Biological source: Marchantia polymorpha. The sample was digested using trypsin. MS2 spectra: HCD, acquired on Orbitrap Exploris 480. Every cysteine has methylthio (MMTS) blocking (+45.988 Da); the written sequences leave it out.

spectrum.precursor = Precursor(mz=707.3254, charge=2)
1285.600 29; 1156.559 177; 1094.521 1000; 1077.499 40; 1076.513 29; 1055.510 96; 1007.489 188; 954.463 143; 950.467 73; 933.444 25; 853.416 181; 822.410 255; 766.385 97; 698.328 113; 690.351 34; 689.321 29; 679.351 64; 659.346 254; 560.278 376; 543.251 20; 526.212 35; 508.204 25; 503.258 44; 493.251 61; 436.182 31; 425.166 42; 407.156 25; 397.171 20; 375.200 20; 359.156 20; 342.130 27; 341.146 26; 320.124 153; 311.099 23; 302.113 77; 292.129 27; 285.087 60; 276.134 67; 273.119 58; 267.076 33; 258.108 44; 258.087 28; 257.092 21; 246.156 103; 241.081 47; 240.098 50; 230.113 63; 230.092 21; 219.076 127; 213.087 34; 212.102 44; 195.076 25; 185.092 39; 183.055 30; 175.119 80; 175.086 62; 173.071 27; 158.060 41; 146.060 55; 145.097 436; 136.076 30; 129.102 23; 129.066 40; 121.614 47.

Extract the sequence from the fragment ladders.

The precursor ion (m/z 707.3254, charge 2+) has a neutral mass of 1412.636 Da.

The y series is read from the C-terminus and starts from water plus a proton (19.018):
y1 175.119: +156.101 = R
y? 493.251: +318.132 = a gap of unknown composition
y? 679.351: +186.100 = a gap (could be S + V, in either order)
y? 766.385: +87.034 = S
y? 853.416: +87.031 = S
y? 954.463: +101.047 = T
y? 1055.510: +101.047 = T
y? 1156.559: +101.049 = T
y? 1285.600: +129.041 = E
Subtracting the last y ion from MH+: 128.04 = Q

In the b series, reading runs from the N-terminus and begins at a proton (1.007):
b2 258.108: +257.101 = a gap (could be A + W, or E + Q, in either order)
b3 359.156: +101.048 = T

Putting the steps together: QETTTSS<gap 186.100><gap 318.132>R. This is not a full sequence.

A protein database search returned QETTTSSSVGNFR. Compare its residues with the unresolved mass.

Gap 186.100 -> SV (186.100)
Gap 318.132 -> GNF (318.133)
The peptide's calculated mass is 1412.653 Da.

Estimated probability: 90%
Fragment annotation: y(1) at 175.119; y(4) at 493.251; y(6) at 679.351; y(7) at 766.385; y(8) at 853.416; y(9) at 954.463; y(10) at 1055.510; y(11) at 1156.559; y(12) at 1285.600; b(2) at 258.108; b(3) at 359.156; b(2)-H2O at 240.098; b(2)-NH3 at 241.081; b(3)-H2O at 341.146; b(3)-NH3 at 342.130; a(2) at 230.113; precursor-H2O^2 at 698.328